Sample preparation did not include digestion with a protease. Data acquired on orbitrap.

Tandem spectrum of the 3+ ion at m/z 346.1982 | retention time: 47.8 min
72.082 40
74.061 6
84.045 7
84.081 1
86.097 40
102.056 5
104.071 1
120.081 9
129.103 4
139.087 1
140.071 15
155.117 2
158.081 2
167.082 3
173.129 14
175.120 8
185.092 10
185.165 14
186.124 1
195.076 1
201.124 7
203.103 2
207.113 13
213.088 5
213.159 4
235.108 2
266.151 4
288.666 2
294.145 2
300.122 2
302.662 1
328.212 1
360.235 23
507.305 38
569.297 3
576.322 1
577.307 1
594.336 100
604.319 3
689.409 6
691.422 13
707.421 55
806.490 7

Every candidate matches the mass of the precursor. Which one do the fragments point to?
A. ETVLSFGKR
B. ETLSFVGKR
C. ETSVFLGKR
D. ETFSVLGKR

A - ETVLSFGKR.

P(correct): 99%
Annotation: 72.082 imm V | 74.061 imm T | 84.045 imm E-18 | 84.081 imm K-17 | 86.097 imm L/I | 102.056 a1 | 120.081 imm F | 173.129 int(TV-28) | 175.120 y1 | 185.165 int(VL-28) | 186.124 int(GK) | 201.124 int(TV) | 203.103 a2 | 207.113 int(SF-28) | 213.088 b2-18 | 213.159 int(VL) | 235.108 int(SF) | 288.666 y5-18(2+) | 360.235 y3 | 507.305 y4 | 576.322 y5-18 | 577.307 y5-17 | 594.336 y5 | 689.409 y6-18 | 707.421 y6 | 806.490 y7